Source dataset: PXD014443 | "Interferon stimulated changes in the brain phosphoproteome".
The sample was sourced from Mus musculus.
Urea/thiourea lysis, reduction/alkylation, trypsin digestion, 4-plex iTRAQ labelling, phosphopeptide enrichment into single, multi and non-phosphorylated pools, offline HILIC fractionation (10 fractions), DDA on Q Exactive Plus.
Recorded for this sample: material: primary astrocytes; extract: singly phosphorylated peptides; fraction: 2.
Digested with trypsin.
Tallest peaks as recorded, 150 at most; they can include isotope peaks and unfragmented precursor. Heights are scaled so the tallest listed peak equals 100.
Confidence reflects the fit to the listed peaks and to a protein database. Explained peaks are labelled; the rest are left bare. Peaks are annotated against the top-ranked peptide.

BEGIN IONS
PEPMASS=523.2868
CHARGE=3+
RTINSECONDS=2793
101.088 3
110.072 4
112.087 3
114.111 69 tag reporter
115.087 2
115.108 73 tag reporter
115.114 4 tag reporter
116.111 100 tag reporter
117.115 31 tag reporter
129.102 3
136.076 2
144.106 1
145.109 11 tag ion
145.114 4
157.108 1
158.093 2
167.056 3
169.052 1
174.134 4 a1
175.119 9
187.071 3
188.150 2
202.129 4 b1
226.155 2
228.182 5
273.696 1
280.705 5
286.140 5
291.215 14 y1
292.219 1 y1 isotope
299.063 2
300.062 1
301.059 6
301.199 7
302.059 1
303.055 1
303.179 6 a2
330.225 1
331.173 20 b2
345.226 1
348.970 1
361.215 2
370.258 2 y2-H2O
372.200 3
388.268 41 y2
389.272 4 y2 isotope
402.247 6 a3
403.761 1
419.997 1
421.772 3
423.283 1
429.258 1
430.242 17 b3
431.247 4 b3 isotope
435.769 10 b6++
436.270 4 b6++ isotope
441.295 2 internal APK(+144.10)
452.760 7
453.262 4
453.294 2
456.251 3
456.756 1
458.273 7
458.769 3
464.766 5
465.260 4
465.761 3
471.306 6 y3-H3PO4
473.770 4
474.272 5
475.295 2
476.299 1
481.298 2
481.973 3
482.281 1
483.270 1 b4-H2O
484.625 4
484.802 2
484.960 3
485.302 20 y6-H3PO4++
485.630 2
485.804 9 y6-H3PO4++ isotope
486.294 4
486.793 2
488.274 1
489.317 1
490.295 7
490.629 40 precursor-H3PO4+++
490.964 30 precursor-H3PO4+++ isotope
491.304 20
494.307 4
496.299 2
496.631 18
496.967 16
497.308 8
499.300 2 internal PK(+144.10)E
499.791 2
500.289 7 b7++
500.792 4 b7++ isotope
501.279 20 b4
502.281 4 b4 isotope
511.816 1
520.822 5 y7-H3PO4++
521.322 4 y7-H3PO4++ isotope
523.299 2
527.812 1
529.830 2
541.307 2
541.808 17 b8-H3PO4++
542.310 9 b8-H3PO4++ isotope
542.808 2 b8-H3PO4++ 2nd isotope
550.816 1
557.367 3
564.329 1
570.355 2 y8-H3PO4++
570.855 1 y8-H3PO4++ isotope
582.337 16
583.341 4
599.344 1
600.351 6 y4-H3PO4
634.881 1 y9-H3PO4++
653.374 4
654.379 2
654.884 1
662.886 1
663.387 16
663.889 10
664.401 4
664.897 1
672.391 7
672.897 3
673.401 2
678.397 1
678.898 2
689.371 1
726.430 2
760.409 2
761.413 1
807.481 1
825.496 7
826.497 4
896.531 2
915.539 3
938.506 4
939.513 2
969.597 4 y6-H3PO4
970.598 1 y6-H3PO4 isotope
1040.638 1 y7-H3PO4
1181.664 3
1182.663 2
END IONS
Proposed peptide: (+144.10)-GEVAPK(+144.10)ET(+79.97)PK(+144.10)
Posterior probability: 99%
Alternatives: none found
Modified residues: an iTRAQ 4-plex tag on the N-terminus, an iTRAQ 4-plex tag on K6, phosphorylation on T8 and an iTRAQ 4-plex tag on K10
Monoisotopic mass: 1566.8384 Da
Mass error: +0.1 ppm
Matched intensity: 63%
Backbone bonds with an ion: 8 of 9
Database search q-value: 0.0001
Protein match: MARCKS-related protein (Marcksl1, P28667)
Residues: 78-87
Taxon: Mus musculus
Measured neutral mass: 1566.839 Da